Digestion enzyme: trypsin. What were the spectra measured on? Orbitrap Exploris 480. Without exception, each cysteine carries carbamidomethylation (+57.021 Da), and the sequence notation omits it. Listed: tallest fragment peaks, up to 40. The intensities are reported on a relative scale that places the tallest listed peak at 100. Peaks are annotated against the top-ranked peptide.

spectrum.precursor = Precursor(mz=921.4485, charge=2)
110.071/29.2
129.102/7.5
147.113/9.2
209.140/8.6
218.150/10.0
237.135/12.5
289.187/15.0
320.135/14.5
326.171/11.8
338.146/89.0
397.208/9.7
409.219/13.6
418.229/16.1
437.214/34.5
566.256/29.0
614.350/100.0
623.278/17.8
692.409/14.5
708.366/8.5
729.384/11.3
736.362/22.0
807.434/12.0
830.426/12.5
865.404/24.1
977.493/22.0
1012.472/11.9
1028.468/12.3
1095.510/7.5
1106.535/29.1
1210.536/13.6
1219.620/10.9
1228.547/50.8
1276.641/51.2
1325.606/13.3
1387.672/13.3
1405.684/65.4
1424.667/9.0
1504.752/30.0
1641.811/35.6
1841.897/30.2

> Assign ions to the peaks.
614.350 = y6, 338.146 = b3, 1405.684 = y13, 1276.641 = y12, 1228.547 = b11, 1641.811 = y15, 437.214 = b4, 1841.897 = precursor, 1504.752 = y14, 110.071 = imm. H, 1106.535 = y10, 566.256 = b5, 865.404 = b8, 736.362 = b7, 977.493 = y9, 623.278 = b6, 418.229 = y4, 289.187 = y3, 320.135 = b3-H2O, 409.219 = a4, 1210.536 = b11-H2O, 1325.606 = b12, 1387.672 = y13-H2O, 237.135 = internal HV, 830.426 = y8, 1012.472 = b9, 326.171 = internal PVE, 729.384 = y7, 1219.620 = y11, 218.150 = y2, 397.208 = internal PVEA, 147.113 = y1, 1424.667 = b13, 209.140 = internal HV-CO, 708.366 = a7, 129.102 = y1-H2O, 1095.510 = b10-H2O

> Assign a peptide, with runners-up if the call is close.
AEHVEGLEFTDPVEAAK (prob. 99%)

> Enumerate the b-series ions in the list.
b3, b4, b5, b6, b7, b8, b9, b11, b12 and b13.

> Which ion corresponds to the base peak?
Assignment for m/z 614.350: y6, i.e. the last 6 residues (PVEAAK), charge 1+.